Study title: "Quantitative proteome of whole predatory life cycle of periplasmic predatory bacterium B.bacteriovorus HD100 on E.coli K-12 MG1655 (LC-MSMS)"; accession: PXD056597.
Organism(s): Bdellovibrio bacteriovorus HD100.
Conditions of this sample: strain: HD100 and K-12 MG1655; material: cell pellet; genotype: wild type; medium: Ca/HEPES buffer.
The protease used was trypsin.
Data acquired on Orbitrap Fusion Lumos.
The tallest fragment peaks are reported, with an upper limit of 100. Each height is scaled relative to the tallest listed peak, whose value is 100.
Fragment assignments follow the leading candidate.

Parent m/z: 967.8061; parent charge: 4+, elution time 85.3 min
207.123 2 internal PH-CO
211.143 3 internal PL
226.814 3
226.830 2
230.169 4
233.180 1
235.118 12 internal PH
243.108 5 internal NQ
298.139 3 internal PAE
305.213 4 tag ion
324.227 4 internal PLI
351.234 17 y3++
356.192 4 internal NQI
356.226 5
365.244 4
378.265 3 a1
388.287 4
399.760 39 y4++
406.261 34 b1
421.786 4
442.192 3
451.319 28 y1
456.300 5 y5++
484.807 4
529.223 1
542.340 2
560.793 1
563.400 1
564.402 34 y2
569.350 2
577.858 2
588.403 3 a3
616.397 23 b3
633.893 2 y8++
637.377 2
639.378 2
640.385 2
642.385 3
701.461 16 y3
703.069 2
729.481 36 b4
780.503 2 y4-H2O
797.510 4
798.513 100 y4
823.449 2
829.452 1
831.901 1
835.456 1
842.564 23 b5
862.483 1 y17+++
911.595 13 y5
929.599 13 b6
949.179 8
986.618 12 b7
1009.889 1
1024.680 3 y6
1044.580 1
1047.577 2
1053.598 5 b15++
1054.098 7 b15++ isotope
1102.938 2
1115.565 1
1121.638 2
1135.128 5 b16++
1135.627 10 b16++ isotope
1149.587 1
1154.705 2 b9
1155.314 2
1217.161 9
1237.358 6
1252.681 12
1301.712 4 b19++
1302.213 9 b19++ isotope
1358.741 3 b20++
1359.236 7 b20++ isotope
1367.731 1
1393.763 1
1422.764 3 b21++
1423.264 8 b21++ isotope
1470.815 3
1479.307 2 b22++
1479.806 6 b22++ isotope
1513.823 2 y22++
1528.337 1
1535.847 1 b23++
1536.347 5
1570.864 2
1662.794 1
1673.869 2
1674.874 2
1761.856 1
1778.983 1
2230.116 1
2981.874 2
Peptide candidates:
1) (tmtpro)-TPLIISGPAESSTDK(tmtpro)YYAVNQIIPHLK(tmtpro) (confidence 99%)
PTMs: a TMTpro tag on the N-terminus, a TMTpro tag on K15 and a TMTpro tag on K27 | Mass error: -0.4 ppm | Explained intensity: 79% | Measured neutral mass: 3867.195 Da